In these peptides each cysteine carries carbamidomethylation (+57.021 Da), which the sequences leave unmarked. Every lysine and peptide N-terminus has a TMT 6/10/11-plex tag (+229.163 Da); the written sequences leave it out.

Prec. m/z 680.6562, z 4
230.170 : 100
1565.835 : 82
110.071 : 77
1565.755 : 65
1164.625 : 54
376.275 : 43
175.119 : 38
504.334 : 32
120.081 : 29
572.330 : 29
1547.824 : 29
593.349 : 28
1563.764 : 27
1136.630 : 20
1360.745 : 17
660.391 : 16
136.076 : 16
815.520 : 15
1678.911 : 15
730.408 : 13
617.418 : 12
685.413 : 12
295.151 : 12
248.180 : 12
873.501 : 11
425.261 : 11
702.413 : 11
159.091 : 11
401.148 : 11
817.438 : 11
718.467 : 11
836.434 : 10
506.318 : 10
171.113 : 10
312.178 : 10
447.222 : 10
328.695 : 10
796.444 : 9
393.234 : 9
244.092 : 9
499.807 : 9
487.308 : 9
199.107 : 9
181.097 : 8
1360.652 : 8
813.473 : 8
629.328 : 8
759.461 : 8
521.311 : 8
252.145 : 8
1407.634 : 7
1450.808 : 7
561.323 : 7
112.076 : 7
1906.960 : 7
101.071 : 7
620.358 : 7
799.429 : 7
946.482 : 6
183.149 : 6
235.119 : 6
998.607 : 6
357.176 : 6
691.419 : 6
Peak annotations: y1 +K = 376.275 | y2 +Q = 504.334 | y3 +I = 617.418 | y4 +T = 718.467 | y5 +P = 815.520 | b1 +Y = 393.234 | b2 +L = 506.318 | b3 +S = 593.349 | b4 +H = 730.408 | b5 +S = 817.438 | b6 +E = 946.482 | b8 +FK = 1450.808 | b9 +D = 1565.835 | b10 +L = 1678.911 | y2-NH3 = 487.308 | b5-H2O = 799.429 | b9-H2O = 1547.824 | a4 = 702.413 | int(PT-CO) = 171.113 | int(PT-H2O) = 181.097 | int(PT) = 199.107 | int(FKD) = 620.358 | Imm-Q = 101.071 | Imm-H = 110.071 | Imm-F = 120.081 | Imm-Y = 136.076 | cleaved tag = 230.170
Match: YLSHSEFKDLILPTIQK (prob. 99%)
Formula: C119[13C]12H210N25[15N]3O33; Calculated mass: 2718.5929 Da; Share of listed intensity explained: 54%; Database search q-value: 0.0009; Species: Homo sapiens; Residues whose order the peaks leave open: F7-K8

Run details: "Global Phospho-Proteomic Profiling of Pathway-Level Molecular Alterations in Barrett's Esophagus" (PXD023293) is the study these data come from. Source species: Homo sapiens. Experimental condition: material: esophageal biopsy; multiplexed: Barrett's esophagus, paired adjacent normal and non-Barrett's control biopsies. Peptides were produced with trypsin as the protease. Run on Q Exactive HF-X. Note that fragments of known charge are reported as if singly charged.